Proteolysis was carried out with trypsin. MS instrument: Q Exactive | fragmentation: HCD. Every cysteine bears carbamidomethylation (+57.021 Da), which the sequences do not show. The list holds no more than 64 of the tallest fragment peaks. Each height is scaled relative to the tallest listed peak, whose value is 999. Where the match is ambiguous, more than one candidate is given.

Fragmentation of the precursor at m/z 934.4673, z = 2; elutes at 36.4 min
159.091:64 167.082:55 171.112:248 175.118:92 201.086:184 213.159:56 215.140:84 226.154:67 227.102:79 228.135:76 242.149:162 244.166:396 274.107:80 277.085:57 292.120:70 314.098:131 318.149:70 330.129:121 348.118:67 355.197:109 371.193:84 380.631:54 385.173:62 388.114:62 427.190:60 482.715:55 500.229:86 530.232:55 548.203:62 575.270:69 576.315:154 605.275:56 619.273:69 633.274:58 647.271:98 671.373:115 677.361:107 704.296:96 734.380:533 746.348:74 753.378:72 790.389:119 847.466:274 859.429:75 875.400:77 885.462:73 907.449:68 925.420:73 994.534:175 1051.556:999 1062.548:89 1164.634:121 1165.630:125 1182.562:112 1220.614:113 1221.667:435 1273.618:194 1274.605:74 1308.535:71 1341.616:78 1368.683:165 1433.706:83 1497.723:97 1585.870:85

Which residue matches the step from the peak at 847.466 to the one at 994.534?
The gap amounts to 147.068; the matching residue is phenylalanine (F) at residue mass 147.068.

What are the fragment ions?
1051.556 -> y10; 734.380 -> y7; 1221.667 -> y12; 244.166 -> y2; 847.466 -> y8; 171.112 -> b2; 201.086 -> AE internal; 994.534 -> y9; 1368.683 -> y13; 242.149 -> b3; 576.315 -> y5; 1165.630 -> y11+i; 1164.634 -> y11; 330.129 -> AEE internal; 355.197 -> y3-NH3; 677.361 -> y6; 647.271 -> b6; 1497.723 -> y14; 704.296 -> b7; 500.229 -> b5; 371.193 -> b4; 228.135 -> GIG internal; 1274.605 -> b13-H2O; 753.378 -> b8-CH4SO; 318.149 -> M(ox)GI internal; 619.273 -> a6; 226.154 -> y2-H2O; 277.085 -> EM(ox) internal

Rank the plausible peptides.
AVAEEM(ox)GIGFLGTGFQPK [secure]